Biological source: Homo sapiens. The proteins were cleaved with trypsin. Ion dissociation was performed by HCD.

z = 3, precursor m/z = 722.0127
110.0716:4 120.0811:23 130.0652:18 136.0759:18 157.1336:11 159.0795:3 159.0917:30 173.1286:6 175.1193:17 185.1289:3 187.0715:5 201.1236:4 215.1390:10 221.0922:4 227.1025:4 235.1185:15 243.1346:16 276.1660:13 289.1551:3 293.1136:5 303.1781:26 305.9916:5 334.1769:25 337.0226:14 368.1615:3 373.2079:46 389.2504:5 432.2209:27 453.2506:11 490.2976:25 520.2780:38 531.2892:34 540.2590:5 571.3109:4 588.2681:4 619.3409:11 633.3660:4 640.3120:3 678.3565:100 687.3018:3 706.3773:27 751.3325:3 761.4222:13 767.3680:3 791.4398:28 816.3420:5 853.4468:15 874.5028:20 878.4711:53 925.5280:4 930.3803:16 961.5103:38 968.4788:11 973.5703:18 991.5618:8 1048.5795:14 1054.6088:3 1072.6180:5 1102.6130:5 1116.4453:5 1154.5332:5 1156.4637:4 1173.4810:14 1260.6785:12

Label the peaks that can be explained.
y1 at 175.1193; y2 at 303.1781; y3 at 432.2209; y4 at 531.2892; y5 at 678.3565; y6 at 791.4398; y7 at 878.4711; y8 at 991.5618; y9 at 1048.5795; b2 at 235.1185; b5 at 540.2590; b6 at 687.3018; b7 at 816.3420; b8 at 930.3803; b9 at 1116.4453; b10 at 1173.4810; b10-NH3 at 1156.4637; internal LS-CO at 173.1286; internal LS at 201.1236; H immonium at 110.0716; F immonium at 120.0811; Y immonium at 136.0759; W immonium at 159.0917

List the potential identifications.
{"HPYAAM[+15.9949]ENWGLSIFVEQR": "99%"}